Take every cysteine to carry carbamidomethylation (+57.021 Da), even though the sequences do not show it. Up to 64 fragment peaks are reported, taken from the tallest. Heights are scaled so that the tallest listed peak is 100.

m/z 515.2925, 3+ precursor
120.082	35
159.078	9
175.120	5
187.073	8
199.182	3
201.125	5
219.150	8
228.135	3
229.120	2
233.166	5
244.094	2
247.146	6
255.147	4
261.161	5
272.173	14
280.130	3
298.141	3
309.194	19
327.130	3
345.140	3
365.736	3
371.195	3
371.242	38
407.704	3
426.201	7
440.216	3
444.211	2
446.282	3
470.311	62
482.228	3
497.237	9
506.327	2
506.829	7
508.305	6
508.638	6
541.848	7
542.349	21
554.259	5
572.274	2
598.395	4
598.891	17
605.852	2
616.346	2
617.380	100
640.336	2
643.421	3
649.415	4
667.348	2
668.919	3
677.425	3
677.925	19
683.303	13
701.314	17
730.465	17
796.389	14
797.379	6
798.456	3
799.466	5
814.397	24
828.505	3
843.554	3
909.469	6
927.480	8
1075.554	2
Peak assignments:
mz,ion
175.12,y1 +R
272.17,y2 +P
371.24,y3 +V
470.31,y4 +V
617.38,y5 +F
309.19,y5²⁺
730.47,y6 +L
365.74,y6²⁺
843.55,y7 +L
444.21,b4
572.27,b6 +AG
701.31,b7 +E
814.40,b8 +L
927.48,b9 +L
255.15,y2-NH3
605.85,y11-H2O²⁺
298.14,b3-H2O
426.20,b4-H2O
497.24,b5-H2O
554.26,b6-H2O
683.30,b7-H2O
796.39,b8-H2O
797.38,b8-NH3
909.47,b9-H2O
159.08,internal-GE-CO
187.07,internal-GE
219.15,internal-FV-CO
228.14,internal-VQ
233.17,internal-LF-CO
247.15,internal-FV
261.16,internal-LF
371.20,internal-AGEL
120.08,imm. F
First choice: ESVQAGELLFVVPR, confident, 98%
Modifications: none
Elemental formula: C70H114N18O21
Error: +9.8 ppm
Bond coverage: 9 of 13
From protein: N-lysine methyltransferase SETD6 (SETD6, Q8TBK2)
Residues: 81-94
Order not shown by the fragments: E1-Q4, A5-G6

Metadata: Sample origin: Homo sapiens. Cleaved with trypsin. Fragmentation was done with HCD.